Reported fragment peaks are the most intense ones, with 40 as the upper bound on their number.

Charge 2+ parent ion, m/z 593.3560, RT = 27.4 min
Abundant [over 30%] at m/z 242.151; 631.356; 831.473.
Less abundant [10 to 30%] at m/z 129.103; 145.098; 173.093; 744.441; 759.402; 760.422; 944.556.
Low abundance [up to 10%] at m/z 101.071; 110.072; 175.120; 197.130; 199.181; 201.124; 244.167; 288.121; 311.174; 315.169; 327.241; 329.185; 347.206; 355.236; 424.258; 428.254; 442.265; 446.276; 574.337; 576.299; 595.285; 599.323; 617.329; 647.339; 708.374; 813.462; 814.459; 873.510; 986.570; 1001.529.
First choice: AGLISLGQVTAR - 99%
Molecular formula: C51H92N16O16; Theoretical neutral mass: 1184.6877 Da; Error: +8.2 ppm; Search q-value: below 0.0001; Measured neutral mass: 1184.697 Da
Explained peaks: 101.071 a2, 175.120 y1, 201.124 internal IS, 242.151 b3, 311.174 internal QVT-18, 327.241 a4, 329.185 internal QVT, 347.206 y3, 355.236 b4, 424.258 b5-18, 442.265 b5, 446.276 y4, 574.337 y5, 631.356 y6, 744.441 y7, 813.462 y8-18, 831.473 y8, 944.556 y9
Looks chimeric with: TATGEIGHLPYDKLIIATGSSPK, charge 4, m/z 593.08; its peaks: 173.093 b2, 244.167 y2, 576.299 y6, 647.339 y7, 760.422 y8, 873.510 y9

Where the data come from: The sample: material: cells; genotype: wild type; treatment: electron donor: ethanol; dose: 20 mM; medium: sulfate basal medium with cobalt and vitamin B12; time: mid-exponential phase. enzyme=trypsin. The mass spectrometer used was Orbitrap Exploris 480, with HCD as the fragmentation method.